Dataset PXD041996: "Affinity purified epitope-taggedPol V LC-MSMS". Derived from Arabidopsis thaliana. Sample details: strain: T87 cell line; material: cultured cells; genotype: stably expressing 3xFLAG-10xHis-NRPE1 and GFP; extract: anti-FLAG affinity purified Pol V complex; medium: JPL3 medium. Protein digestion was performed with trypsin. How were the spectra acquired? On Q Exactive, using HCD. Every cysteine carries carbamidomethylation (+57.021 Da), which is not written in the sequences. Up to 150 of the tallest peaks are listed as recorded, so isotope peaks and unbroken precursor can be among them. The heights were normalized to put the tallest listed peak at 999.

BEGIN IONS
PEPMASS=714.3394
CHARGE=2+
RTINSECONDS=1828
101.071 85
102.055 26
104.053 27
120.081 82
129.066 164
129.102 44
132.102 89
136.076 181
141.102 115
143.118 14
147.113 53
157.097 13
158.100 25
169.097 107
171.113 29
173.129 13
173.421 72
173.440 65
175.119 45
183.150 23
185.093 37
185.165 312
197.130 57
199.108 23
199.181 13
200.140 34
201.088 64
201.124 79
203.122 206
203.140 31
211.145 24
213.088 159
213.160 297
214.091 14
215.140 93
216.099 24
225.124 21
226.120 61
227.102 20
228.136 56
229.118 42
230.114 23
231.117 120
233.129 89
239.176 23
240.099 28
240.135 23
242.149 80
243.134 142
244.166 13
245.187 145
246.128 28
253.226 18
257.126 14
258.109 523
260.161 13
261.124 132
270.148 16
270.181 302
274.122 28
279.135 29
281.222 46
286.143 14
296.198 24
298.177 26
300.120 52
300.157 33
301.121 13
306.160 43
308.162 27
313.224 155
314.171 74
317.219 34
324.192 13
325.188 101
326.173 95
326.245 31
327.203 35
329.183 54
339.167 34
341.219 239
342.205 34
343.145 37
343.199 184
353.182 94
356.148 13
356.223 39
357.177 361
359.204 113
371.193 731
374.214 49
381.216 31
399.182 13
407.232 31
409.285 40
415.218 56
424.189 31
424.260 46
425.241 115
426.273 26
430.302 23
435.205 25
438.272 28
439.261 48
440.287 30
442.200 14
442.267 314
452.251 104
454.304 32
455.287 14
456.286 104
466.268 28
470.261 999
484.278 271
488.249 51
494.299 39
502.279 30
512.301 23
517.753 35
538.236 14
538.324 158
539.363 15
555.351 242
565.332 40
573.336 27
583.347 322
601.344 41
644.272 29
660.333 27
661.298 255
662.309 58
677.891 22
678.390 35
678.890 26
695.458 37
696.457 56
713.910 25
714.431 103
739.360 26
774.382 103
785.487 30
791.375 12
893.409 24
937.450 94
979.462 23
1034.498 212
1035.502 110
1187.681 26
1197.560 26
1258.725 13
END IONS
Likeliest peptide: MVYPYLPEEMR
Estimated confidence: good, 90%
Modified residues: none
Molecular formula: C65H98N14O18S2
Precursor error: +1.2 ppm
Cleavages seen: 8 of 10
Order not shown by the fragments: M1-V2, P7-E8
Matched peaks:
175.119,y1
306.160,y2
435.205,y3
661.298,y5
774.382,y6
937.450,y7
1034.498,y8
517.753,y8++
1197.560,y9
231.117,b2
644.272,y5-NH3
203.122,a2
102.055,immonium E
104.053,immonium M
136.076,immonium Y
1035.502,y8 iso1